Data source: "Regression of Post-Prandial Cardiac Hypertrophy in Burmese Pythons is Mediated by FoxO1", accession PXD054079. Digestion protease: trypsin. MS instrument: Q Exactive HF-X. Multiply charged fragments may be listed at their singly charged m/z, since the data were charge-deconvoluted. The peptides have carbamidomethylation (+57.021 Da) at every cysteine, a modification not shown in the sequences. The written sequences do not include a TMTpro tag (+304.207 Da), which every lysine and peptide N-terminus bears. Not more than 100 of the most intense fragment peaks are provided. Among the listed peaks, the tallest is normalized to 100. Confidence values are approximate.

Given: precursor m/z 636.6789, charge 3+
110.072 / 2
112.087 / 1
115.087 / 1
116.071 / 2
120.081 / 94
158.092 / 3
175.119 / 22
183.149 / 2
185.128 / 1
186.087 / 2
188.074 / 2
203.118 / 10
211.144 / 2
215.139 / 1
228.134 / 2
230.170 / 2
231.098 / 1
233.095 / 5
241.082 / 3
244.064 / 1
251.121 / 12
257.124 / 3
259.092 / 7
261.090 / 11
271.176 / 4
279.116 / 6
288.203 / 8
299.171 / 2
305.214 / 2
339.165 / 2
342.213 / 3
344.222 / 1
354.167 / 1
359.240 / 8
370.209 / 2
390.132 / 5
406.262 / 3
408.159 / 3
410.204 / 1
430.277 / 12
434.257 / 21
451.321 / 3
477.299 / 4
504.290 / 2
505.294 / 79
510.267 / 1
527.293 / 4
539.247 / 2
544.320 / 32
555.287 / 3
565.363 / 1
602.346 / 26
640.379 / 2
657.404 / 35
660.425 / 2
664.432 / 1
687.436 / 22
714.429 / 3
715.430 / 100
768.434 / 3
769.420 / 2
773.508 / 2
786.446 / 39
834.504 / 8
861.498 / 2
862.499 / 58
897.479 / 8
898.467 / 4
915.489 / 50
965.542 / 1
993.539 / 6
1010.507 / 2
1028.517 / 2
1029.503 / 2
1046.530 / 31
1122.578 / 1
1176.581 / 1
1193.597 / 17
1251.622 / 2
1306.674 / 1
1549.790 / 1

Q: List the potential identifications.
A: EAPIFMEELNAALR
Confidence: high, 99%

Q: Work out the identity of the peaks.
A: b4 715.430; immonium F 120.081; b2 505.294; b5 862.499; y8 915.489; y7 786.446; y6 657.404; y5 544.320; y9 1046.530; b3 602.346; a4 687.436; y1 175.119; b1 434.257; y10 1193.597; int FM-CO 251.121; y4 430.277; int ME 261.090; a5 834.504; y3 359.240; y2 288.203; y8-H2O 897.479; int EE 259.092; int FM 279.116; b6 993.539; int ME-CO 233.095; int MEE 390.132; y5-NH3 527.293; y8-NH3 898.467; a2 477.299; y2-NH3 271.176; y7-H2O 768.434; y1-NH3 158.092; int NAA 257.124; int FME 408.159; int EE-H2O 241.082; y3-NH3 342.213; a1 406.262; int PI-CO 183.149; whole tag 305.214; y7-NH3 769.420; int NA 186.087; b8 1251.622; int LN 228.134; y9-H2O 1028.517; y9-NH3 1029.503; int LNA 299.171; int LNAA 370.209; int PI 211.144; y6-NH3 640.379; b7 1122.578; int EE-CO 231.098; b11 1549.790; a6 965.542; int AL 185.128; y10-NH3 1176.581; y11 1306.674; immonium R-NH3 112.087

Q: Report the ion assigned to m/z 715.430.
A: At m/z 715.430 the ion is b4, which denotes the first 4 residues (EAPI), charge 1+.

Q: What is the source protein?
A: Catenin alpha-3 (CTNNA3, A0A9F2R4X3), residues 80 to 93.

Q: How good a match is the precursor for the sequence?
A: The calculated m/z comes out at 636.6789, for an error of +0.1 ppm.